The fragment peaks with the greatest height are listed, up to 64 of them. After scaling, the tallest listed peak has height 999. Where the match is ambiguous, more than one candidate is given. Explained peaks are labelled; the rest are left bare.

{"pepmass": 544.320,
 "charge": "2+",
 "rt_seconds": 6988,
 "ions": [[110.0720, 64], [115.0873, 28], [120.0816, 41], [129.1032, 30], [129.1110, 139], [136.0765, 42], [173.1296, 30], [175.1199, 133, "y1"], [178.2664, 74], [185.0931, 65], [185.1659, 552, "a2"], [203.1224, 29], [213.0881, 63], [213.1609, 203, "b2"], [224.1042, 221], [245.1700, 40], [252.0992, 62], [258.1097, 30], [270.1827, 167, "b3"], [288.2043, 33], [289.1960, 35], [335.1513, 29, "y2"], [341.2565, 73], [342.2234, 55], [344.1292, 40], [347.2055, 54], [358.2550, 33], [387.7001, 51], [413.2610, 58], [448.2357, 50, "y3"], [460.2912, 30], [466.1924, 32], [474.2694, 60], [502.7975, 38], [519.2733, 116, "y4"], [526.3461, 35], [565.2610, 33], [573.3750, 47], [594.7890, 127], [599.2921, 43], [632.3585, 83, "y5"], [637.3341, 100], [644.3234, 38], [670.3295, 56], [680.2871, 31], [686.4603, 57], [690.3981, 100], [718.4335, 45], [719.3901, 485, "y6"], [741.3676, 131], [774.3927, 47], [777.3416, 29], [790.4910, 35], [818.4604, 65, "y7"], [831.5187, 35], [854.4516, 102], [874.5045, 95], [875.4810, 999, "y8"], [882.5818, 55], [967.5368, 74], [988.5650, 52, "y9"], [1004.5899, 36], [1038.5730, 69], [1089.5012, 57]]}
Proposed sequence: VIGVSLALC(+57.02)R
Confidence: 0.99
Not ruled out: nothing close
Formula: C47H86N14O13S | Calculated mass: 1086.6220 Da | Share of listed intensity explained: 49% | From protein: Malate dehydrogenase (Oxaloacetate-decarboxylating) protein (tme, Q2KD75) | Residues: 587-596 | Precursor neutral mass: 1086.625 Da

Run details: This sample is of Rhizobium etli CFN 42 origin. The sample: strain: CFN42; material: bacteroids from root nodules; setting: symbiosis with Phaseolus vulgaris; time: 18 days post-inoculation. Enzyme: trypsin. Instrument: LTQ (fragmentation by HCD).